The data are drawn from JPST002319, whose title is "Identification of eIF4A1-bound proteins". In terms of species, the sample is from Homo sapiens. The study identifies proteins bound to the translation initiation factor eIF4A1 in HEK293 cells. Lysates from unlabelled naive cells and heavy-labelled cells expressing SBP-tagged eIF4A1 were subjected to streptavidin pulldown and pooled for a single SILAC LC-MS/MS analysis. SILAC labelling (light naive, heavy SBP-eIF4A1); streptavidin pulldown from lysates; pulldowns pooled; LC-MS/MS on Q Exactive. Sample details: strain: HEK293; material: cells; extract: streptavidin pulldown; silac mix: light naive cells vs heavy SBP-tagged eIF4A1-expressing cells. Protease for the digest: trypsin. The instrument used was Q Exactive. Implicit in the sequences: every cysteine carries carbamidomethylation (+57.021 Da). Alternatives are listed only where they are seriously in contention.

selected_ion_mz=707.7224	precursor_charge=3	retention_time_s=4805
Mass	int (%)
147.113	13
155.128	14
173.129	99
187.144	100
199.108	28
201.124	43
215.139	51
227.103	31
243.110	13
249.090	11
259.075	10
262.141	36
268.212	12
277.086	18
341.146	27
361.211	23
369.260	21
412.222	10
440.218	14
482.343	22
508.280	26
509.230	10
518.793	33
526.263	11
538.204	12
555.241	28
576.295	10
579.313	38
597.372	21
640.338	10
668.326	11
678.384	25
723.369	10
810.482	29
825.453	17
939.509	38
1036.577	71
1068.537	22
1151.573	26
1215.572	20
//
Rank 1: TILSNQTVDIPENVDITLK(+8)
ID confidence: 0.99
Other contenders: n/a
Modifications: a heavy SILAC label on K19
Bond coverage: 8 of 18
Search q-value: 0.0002
Protein match: Large ribosomal subunit protein uL6 (RPL9, P32969)
Location: 3-21
Protein's organism: Homo sapiens
Order not fixed by the main ion series: T1-I2, L3-I10, P11-E12, N13-V14
Identified fragments:
155.128,y1
268.212,y2
369.260,y3
482.343,y4
597.372,y5
810.482,y7
1036.577,y9
518.793,y9++
215.139,b2
640.338,b6-NH3
187.144,a2
173.129,internal LS-CO
199.108,internal PE-CO
201.124,internal LS
227.103,internal PE
243.110,internal NQ
341.146,internal PEN
440.218,internal PENV
555.241,internal PENVD
668.326,internal PENVDI